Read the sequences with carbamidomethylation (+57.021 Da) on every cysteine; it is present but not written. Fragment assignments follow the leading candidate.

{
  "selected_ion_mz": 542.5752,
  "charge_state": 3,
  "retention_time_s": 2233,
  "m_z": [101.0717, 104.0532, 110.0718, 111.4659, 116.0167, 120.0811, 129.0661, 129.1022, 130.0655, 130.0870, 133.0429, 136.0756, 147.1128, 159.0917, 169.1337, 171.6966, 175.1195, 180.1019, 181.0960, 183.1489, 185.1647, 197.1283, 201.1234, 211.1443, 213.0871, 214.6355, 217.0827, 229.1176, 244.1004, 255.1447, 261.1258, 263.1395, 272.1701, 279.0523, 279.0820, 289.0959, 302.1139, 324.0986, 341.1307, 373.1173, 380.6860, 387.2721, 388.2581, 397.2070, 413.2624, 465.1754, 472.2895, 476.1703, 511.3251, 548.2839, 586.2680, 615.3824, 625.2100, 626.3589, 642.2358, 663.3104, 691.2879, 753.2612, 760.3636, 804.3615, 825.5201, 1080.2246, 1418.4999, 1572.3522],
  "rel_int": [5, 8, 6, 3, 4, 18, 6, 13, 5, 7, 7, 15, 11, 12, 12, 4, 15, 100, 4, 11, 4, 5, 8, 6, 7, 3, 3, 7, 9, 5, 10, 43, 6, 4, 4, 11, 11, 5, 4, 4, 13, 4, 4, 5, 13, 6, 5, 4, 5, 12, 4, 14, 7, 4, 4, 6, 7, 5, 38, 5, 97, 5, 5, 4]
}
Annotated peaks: y7+ at 760.3636, immonium Y at 136.0756, y7++ at 380.6860, y1-H2O+ at 129.1022, y5+ at 548.2839, immonium W at 159.0917, internal-CAG at 289.0959, y1+ at 147.1128, b2+ at 302.1139, y1-NH3+ at 130.0870, b4+ at 625.2100, immonium C(cam) at 133.0429, b3+ at 465.1754, y6+ at 663.3104, b5+ at 753.2612, immonium Q at 101.0717, internal-PDC at 373.1173, y4+ at 388.2581
Rank 1: WDYCQIPDCAGLK
Certainty: 0.99
Modified residues: only the fixed ones
Formula: C71H104N18O22S2
Calculated mass: 1624.7014 Da
Backbone bonds with an ion: 9 of 12
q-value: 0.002
Order not fixed by the main ion series: W1-D2, A10-L12

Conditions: The sample analysed here came from Salmo salar. The sample: material: blood serum. Enzyme: trypsin. Spectra were recorded on Q Exactive using HCD fragmentation.